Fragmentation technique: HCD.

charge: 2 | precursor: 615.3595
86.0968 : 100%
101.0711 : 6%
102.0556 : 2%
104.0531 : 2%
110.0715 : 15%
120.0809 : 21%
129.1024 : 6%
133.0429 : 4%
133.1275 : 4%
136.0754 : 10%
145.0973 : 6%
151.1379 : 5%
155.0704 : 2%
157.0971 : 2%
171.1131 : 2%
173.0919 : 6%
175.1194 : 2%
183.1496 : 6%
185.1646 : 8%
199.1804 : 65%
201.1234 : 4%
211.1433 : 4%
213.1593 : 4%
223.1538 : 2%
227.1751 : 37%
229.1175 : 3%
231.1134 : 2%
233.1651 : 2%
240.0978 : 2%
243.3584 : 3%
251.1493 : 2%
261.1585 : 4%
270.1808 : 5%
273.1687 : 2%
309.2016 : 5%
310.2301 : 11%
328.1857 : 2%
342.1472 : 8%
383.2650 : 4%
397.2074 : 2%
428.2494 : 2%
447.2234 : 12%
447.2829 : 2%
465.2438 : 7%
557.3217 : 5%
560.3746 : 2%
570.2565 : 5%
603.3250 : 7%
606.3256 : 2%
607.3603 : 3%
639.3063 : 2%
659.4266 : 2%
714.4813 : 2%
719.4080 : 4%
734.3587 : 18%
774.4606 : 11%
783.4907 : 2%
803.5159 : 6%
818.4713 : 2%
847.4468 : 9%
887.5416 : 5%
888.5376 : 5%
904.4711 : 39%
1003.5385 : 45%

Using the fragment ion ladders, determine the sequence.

The precursor, m/z 615.3595 with charge state 2+, has neutral mass 1228.704 Da.

y series read C-terminus first; origin at water plus a proton (19.018):
y? 447.2234: +428.2056 = a gap (residues unknown)
y? 603.3250: +156.1016 = R
y? 734.3587: +131.0337 = M
y? 847.4468: +113.0881 = L/I
y? 904.4711: +57.0243 = G
y? 1003.5385: +99.0674 = V
Delta mass, final y ion to intact peptide (MH+): 226.17 = tentatively L/I + L/I

b ladder (N-terminus first), start = proton (1.007):
b2 227.1751: +226.1678 = tentatively L/I + L/I
b? 383.2650: +156.0899 = a mass that would fit R, or G + V
b? 783.4907: +400.2257 = a gap (residues unknown)
From the last b ion up to MH+ less water: 428.21 = a gap (residues unknown)

These singly charged ions give only part of the sequence: [gap 226.1678]VGLMR[gap 428.2056]. L = Leu or Ile.

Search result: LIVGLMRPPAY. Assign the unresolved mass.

226.1678 = LI (calculated 226.168)
428.2056 = PPAY (calculated 428.206)
The peptide's calculated mass is 1228.700 Da.

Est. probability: 99%
Peak labels:
* 86.10 = L/I immonium
* 104.05 = M immonium
* 129.10 = int. VG-28
* 136.08 = Y immonium
* 157.10 = int. VG
* 171.11 = int. GL
* 185.16 = int. IV-28
* 199.18 = a2
* 213.16 = int. IV
* 227.18 = b2
* 270.18 = int. IVG
* 383.27 = b4
* 447.22 = y4
* 603.33 = y5
* 734.36 = y6
* 783.49 = b7
* 847.45 = y7
* 904.47 = y8
* 1003.54 = y9